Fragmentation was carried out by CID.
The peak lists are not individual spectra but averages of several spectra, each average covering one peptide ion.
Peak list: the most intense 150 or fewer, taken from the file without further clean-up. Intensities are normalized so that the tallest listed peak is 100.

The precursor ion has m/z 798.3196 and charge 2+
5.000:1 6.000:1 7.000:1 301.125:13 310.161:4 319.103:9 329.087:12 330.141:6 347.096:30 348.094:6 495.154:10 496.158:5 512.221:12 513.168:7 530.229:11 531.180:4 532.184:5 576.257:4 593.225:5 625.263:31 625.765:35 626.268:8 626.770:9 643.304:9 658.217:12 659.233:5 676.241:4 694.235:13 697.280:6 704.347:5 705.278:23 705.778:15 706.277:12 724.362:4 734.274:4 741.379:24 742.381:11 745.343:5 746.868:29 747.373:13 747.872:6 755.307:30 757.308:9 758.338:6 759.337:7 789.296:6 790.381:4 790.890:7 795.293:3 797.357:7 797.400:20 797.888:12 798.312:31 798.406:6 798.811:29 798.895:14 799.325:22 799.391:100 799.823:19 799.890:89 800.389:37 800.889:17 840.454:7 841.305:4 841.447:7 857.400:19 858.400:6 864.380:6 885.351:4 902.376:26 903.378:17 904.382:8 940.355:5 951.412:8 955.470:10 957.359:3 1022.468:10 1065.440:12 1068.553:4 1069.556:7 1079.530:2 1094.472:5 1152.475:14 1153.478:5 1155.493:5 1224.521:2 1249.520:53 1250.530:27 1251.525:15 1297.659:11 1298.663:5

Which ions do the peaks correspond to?
319.103: a3 | 329.087: b3-H2O | 347.096: b3 | 348.094: b3+i | 512.221: y4 | 513.168: b5-H2O | 531.180: b5 | 625.263: y10^2 | 625.765: y10^2+i | 626.268: y10^2+2i | 626.770: y10^2+3i | 676.241: b6-H2O | 694.235: b6 | 705.278: y11^2 | 705.778: y11^2+i | 706.277: y11^2+2i | 755.307: y6 | 789.296: parent-H2O^2 | 798.312: parent^2 | 798.811: parent^2+i | 799.325: parent^2+2i | 799.823: parent^2+3i | 841.305: b7 | 885.351: y7-NH3 | 902.376: y7 | 903.378: y7+i | 904.382: y7+2i | 1065.440: y8 | 1152.475: y9 | 1153.478: y9+i | 1249.520: y10 | 1250.530: y10+i | 1251.525: y10+2i

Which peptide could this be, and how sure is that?
EGC[+57.0215]PSYFNESDYK (confidence 99%)